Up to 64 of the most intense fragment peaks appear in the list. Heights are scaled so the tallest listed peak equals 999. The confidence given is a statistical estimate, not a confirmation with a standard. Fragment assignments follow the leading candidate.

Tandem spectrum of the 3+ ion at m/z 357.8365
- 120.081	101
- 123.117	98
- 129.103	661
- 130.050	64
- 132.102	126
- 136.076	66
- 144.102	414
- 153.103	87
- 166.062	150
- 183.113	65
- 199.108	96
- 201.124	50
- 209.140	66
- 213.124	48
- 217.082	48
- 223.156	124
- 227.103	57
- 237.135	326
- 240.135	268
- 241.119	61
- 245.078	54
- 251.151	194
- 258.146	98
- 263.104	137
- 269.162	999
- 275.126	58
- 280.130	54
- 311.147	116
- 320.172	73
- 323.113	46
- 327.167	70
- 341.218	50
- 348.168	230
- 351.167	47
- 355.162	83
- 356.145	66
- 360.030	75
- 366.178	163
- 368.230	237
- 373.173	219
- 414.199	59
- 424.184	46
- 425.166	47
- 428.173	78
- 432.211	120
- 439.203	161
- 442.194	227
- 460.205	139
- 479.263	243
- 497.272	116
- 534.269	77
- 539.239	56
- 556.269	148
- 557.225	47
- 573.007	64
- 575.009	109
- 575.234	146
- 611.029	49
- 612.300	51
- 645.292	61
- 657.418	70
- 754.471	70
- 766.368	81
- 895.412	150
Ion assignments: 132.102 [y1+], 269.162 [y2+], 368.230 [y3+], 497.272 [y4+], 612.300 [y5+], 258.146 [b2+], 373.173 [b3+], 460.205 [b4+], 575.234 [b5+], 251.151 [y2-H2O+], 479.263 [y4-H2O+], 240.135 [b2-H2O+], 241.119 [b2-NH3+], 355.162 [b3-H2O+], 356.145 [b3-NH3+], 442.194 [b4-H2O+], 557.225 [b5-H2O+], 432.211 [a4+], 348.168 [int. EVH-H2O], 366.178 [int. EVH]
Assignment: KEDSDEVHL
Estimated probability: 0.99
Modifications: none; Molecular formula: C44H70N12O19; Mass error: -0.3 ppm; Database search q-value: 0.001; Protein: Lymphocyte-specific protein 1 (LSP1, P33241); Precursor neutral mass: 1070.488 Da; Order not shown by the fragments: K1-E2

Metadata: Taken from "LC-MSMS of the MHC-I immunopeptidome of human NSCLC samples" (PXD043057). The biological source of the sample is Homo sapiens. Sample details: material: lung tumor tissue; clinical group: non-small cell lung carcinoma; extract: MHC class I immunoprecipitation (W6/32), eluted peptides. The samples were not digested with a protease. Instrument used: orbitrap.